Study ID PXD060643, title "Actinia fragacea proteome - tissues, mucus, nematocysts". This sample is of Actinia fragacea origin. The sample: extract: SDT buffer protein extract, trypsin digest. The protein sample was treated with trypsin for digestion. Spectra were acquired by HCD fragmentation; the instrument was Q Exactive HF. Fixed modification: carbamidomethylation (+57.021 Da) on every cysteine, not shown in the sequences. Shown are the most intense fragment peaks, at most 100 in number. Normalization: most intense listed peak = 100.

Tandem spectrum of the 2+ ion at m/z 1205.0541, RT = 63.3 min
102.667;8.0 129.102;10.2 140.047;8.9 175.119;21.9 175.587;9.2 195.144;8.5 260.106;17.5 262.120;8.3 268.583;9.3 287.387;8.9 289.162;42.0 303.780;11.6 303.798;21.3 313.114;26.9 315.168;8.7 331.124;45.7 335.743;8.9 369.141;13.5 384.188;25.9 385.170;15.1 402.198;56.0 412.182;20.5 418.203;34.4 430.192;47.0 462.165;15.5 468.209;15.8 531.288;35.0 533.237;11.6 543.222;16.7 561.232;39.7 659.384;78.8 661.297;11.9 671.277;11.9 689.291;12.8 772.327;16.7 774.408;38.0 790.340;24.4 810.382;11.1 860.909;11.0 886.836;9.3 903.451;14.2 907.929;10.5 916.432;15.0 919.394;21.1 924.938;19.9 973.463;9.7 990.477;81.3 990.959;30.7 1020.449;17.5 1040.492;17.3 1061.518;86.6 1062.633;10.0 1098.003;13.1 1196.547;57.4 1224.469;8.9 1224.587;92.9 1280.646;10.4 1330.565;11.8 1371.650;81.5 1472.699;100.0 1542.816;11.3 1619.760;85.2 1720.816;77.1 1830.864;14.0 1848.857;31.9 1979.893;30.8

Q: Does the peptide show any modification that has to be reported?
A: Yes. Mods: oxidation on M6.

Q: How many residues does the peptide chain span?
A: It has 21 residues.

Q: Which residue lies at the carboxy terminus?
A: R, that is, arginine.

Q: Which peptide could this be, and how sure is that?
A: AGADVM(+15.99)QTFTFYASEDKLENR
Probability: 85%
Other possibilities: AGADM(+15.99)VQTFTFYASEDKLENR (15%)

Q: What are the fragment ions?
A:
175.119  y1
289.162  y2
418.203  y3
531.288  y4
659.384  y5
774.408  y6
903.451  y7
990.477  y8
1061.518  y9
1224.587  y10
1371.650  y11
1472.699  y12
1619.760  y13
810.382  y13^2
1720.816  y14
860.909  y14^2
1848.857  y15
924.938  y15^2
561.232  b6
689.291  b7
790.340  b8
973.463  y8-17
1830.864  y15-18
916.432  y15-17^2
543.222  b6-18
671.277  b7-18
772.327  b8-18
919.394  b9-18
1020.449  b10-18
1330.565  b12-18
533.237  a6
661.297  a7
1196.547  precursor-17^2

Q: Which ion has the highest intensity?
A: m/z 1472.699 is labelled y12, which refers to the last 12 residues (TFYASEDKLENR), charge 1+.

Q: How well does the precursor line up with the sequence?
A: The calculated value is m/z 1205.0550, and the resulting error is -0.7 ppm.

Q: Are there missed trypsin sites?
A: n = 1; after K17.